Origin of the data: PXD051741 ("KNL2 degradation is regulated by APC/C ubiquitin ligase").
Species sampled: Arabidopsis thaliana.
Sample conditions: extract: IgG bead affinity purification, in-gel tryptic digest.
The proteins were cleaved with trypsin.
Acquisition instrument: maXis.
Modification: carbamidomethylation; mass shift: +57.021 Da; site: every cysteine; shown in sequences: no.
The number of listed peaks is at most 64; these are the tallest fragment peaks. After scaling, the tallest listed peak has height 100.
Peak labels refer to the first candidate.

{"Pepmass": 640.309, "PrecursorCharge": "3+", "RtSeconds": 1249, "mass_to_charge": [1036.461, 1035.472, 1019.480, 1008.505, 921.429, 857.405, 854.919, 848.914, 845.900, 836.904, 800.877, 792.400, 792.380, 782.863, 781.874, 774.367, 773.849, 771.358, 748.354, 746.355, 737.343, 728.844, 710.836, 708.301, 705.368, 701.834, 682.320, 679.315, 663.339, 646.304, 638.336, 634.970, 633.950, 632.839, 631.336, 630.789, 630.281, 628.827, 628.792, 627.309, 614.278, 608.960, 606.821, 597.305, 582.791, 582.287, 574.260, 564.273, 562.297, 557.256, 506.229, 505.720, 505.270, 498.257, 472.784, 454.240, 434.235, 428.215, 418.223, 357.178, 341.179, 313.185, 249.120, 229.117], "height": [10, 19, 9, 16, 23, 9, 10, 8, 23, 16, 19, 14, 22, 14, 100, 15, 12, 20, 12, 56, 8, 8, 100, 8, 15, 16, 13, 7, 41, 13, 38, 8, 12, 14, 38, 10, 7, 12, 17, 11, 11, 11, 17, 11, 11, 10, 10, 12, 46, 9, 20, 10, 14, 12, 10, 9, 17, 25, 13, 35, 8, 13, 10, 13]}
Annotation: 434.235 y4; 505.270 y5 +A; 562.297 y6 +G; 663.339 y7 +T; 792.380 y8 +E; 921.429 y9 +E; 1035.472 y10 +N; 582.287 y11^2+ +K; 682.320 y13^2+ +AE; 710.836 y14^2+ +G; 746.355 y15^2+ +A; 781.874 y16^2+ +A; 845.900 y17^2+ +Q; 229.117 b2 +DL; 357.178 b3 +Q; 428.215 b4 +A; 627.309 b7 +AGA; 564.273 b11^2+; 628.792 b12^2+ +E; 679.315 b13^2+ +T; 646.304 y7-NH3; 774.367 y8-H2O; 701.834 y14-H2O^2+; 737.343 y15-H2O^2+; 836.904 y17-H2O^2+; 313.185 LQA internal; 582.791 y11^2+ iso1
Top hit: DLQAAGAEKNEETGAGTTR
ID confidence: 99%
Elemental formula: C76H127N25O33 | Calculated mass: 1917.9028 Da | Explained intensity: 59% | Bond coverage: 14 of 18 | Residues the ladder does not order: D1-L2, G16-R19